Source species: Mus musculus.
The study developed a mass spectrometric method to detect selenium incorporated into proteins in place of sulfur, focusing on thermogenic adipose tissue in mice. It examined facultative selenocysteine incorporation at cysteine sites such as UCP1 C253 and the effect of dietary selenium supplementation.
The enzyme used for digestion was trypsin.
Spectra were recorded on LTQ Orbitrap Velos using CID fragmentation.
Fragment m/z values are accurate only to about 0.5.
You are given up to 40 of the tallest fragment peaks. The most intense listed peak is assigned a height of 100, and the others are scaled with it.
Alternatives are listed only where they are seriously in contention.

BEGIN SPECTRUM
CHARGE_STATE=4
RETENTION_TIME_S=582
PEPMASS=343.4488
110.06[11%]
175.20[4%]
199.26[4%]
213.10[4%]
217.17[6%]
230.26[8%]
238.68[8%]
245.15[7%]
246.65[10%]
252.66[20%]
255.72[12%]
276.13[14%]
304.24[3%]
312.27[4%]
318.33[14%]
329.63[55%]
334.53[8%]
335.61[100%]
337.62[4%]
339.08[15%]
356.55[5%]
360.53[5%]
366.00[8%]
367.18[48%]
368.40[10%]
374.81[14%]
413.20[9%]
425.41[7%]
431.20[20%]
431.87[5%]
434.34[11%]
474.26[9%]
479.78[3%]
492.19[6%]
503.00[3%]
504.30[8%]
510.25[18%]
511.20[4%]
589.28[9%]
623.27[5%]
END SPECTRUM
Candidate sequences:
1. (+229.16)-HHMILPHTR (prob. 99%)
PTMs: a TMT 6/10/11-plex tag on the N-terminus
Molecular formula: C58[13C]4H100N19[15N]O13S
Precursor mass error: +4.1 ppm
Taxon: Mus musculus
Measured neutral mass: 1369.766 Da
Stretches of unproven order: none
Explained peaks:
110.06 → imm. H
175.20 → y(1)
252.66 → b(2)^2+
255.72 → y(4)^2+
276.13 → y(2)
312.27 → y(5)^2+
318.33 → b(3)^2+
335.61 → y(8)^3+
367.18 → b(1)
374.81 → b(4)^2+
413.20 → y(3)
431.20 → b(5)^2+
434.34 → y(7)^2+
479.78 → b(6)^2+
503.00 → y(8)^2+
504.30 → b(2)
510.25 → y(4)
511.20 → y(4) isotope
623.27 → y(5)